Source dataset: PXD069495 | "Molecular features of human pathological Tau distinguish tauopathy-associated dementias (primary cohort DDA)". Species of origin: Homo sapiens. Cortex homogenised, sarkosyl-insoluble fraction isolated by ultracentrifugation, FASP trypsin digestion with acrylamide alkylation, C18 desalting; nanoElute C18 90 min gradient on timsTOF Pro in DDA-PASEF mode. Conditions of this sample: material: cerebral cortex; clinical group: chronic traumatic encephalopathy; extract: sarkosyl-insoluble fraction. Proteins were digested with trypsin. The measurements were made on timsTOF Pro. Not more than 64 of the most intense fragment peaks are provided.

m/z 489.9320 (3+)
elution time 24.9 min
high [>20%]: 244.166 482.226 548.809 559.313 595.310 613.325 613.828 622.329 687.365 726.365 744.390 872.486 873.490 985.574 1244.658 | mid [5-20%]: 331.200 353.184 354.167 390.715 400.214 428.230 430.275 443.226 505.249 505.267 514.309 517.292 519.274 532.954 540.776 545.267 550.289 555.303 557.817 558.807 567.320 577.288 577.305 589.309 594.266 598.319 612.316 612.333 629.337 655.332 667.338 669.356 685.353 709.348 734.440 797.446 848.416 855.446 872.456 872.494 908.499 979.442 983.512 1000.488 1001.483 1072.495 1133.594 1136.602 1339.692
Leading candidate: [Gln->pyro-Glu]-QIEELKGQEVSPK
Match probability: 0.99
Mods: cyclisation to pyroglutamate on the N-terminus; Theoretical neutral mass: 1466.7617 Da; Precursor error: +8.5 ppm; Matched intensity: 43%; Bonds covered: 9 of 12; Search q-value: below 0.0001; Source protein: Ubiquitin carboxyl-terminal hydrolase isozyme L1 (UCHL1, P09936); Taxon: Homo sapiens
Peak identities:
244.166,y2+
331.200,y3+
559.313,y5+
687.365,y6+
744.390,y7+
872.486,y8+
985.574,y9+
557.817,y10++
622.329,y11++
354.167,b3+
669.356,y6-H2O+
855.446,y8-NH3+
428.230,y8-NH3++
548.809,y10-H2O++
613.325,y11-H2O++
613.828,y11-NH3++
1339.692,y12-NH3+
443.226,internal KGQE